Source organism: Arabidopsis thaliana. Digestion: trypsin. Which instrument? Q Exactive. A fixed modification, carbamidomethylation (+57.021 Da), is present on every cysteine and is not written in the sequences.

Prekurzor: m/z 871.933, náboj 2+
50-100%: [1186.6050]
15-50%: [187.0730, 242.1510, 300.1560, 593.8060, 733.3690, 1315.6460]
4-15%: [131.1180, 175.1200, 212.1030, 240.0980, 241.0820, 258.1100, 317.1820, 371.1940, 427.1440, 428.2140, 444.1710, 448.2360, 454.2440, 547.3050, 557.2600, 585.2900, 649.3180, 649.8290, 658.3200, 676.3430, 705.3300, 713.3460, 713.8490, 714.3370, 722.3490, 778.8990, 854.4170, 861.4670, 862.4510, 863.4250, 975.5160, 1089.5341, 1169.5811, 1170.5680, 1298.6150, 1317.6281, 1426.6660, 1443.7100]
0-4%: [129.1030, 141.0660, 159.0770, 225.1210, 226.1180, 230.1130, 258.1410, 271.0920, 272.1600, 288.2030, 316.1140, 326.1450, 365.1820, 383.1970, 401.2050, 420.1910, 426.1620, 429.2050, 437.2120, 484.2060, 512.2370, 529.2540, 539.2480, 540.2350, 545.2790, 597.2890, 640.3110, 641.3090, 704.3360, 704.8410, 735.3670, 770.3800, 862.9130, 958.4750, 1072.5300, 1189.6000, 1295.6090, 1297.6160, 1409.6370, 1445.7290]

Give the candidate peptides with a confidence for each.
GEIQEPNNKGEVCIR (very high)

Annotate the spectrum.
175.12 is y1+ | 288.20 is y2+ | 448.24 is y3+ | 547.31 is y4+ | 676.34 is y5+ | 733.37 is y6+ | 861.47 is y7+ | 975.52 is y8+ | 1089.53 is y9+ | 545.28 is y9++ | 1186.61 is y10+ | 593.81 is y10++ | 1315.65 is y11+ | 658.32 is y11++ | 1443.71 is y12+ | 722.35 is y12++ | 778.90 is y13++ | 187.07 is b2+ | 300.16 is b3+ | 428.21 is b4+ | 557.26 is b5+ | 1295.61 is b12+ | 958.48 is y8-NH3+ | 1072.53 is y9-NH3+ | 1169.58 is y10-NH3+ | 585.29 is y10-NH3++ | 1298.62 is y11-NH3+ | 649.32 is y11-H2O++ | 1426.67 is y12-NH3+ | 713.35 is y12-H2O++ | 713.85 is y12-NH3++ | 770.38 is y13-NH3++ | 539.25 is b5-H2O+ | 540.24 is b5-NH3+ | 159.08 is a2+ | 272.16 is a3+ | 862.91 is precursor-H2O++ | 863.43 is precursor-NH3++ | 212.10 is internal PN | 230.11 is internal QE-CO | 240.10 is internal QE-H2O | 242.15 is internal IQ | 258.11 is internal QE | 326.15 is internal PNN | 371.19 is internal EIQ | 454.24 is internal PNNK | 640.31 is internal PNNKGE

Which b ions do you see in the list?
b2, b3, b4, b5 and b12.